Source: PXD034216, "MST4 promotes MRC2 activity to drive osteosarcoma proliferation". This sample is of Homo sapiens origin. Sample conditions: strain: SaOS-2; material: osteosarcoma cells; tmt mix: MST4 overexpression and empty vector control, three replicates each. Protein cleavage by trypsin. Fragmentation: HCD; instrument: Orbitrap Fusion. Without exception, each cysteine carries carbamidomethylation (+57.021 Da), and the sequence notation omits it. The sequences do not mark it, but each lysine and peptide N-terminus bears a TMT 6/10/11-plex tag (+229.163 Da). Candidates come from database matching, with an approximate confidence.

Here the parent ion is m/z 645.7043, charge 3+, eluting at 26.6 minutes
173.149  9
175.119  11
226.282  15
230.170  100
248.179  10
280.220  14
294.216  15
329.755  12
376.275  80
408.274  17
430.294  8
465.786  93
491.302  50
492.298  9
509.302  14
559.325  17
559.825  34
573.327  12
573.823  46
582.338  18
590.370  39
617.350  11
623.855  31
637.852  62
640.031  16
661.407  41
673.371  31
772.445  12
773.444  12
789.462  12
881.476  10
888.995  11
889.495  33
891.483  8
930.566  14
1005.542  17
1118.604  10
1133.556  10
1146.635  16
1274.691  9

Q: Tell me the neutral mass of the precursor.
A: The neutral mass is 1934.091 Da, from (m/z − 1.00728) × 3.

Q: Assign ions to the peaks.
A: 376.275 (y1 +K), 491.302 (y2 +D), 590.370 (y3 +V), 661.407 (y4 +A), 789.462 (y5 +Q), 1005.542 (y7 +SE), 294.216 (b1^2 +K), 408.274 (b3^2 +VE), 930.566 (b4 +D), 465.786 (b4^2), 509.302 (b5^2 +S), 1146.635 (b6 +E), 573.823 (b6^2), 1274.691 (b7 +Q), 637.852 (b7^2), 673.371 (b8^2 +A), 772.445 (y5-NH3), 640.031 (p-NH3^3), 230.170 (tag ion)

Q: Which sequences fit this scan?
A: KVEDSEQAVDK
Match probability: 0.99

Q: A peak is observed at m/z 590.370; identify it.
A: At m/z 590.370: y3, corresponding to the last 3 residues (VDK), charge 1+.

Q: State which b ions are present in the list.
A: b1, b3, b4, b5, b6, b7 and b8.